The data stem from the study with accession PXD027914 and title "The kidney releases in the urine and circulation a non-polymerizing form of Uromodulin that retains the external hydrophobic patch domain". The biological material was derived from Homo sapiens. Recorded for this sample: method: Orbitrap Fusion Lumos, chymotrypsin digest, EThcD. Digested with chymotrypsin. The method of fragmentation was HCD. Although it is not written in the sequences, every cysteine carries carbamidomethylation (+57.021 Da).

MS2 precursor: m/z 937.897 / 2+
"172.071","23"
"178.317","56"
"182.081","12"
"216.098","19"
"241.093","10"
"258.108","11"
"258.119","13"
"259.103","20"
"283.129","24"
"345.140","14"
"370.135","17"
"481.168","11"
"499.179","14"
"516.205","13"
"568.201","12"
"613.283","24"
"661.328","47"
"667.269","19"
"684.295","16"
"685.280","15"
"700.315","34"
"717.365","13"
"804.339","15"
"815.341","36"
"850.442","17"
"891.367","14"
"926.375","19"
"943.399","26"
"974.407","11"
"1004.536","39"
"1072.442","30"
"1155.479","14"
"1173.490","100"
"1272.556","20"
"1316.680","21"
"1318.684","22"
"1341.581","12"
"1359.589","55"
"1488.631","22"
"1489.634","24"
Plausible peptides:
- GNSQESVTEQDSKDSTY, 0.99
Mods: none
Elemental formula: C74H115N21O36
Calculated monoisotopic mass: 1873.7814 Da
Explained intensity: 67%
Bond coverage: 13 of 16
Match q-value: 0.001
Termini: one end was not made by the enzyme
Residues the ladder does not order: G1-N2, K13-S15
Ions assigned:
"172.071","23" = b2
"178.317","56" = unassigned
"182.081","12" = y1
"216.098","19" = internal SQ
"241.093","10" = b3-18
"258.108","11" = internal QE
"258.119","13" = unassigned
"259.103","20" = b3
"283.129","24" = y2
"345.140","14" = internal SQE
"370.135","17" = b4-17
"481.168","11" = unassigned
"499.179","14" = b5-17
"516.205","13" = b5
"568.201","12" = unassigned
"613.283","24" = y5
"661.328","47" = unassigned
"667.269","19" = unassigned
"684.295","16" = b7-18
"685.280","15" = b7-17
"700.315","34" = y6
"717.365","13" = unassigned
"804.339","15" = unassigned
"815.341","36" = y7
"850.442","17" = unassigned
"891.367","14" = unassigned
"926.375","19" = y8-17
"943.399","26" = y8
"974.407","11" = unassigned
"1004.536","39" = unassigned
"1072.442","30" = y9
"1155.479","14" = y10-18
"1173.490","100" = y10
"1272.556","20" = y11
"1316.680","21" = unassigned
"1318.684","22" = unassigned
"1341.581","12" = y12-18
"1359.589","55" = y12
"1488.631","22" = y13
"1489.634","24" = y13 M+1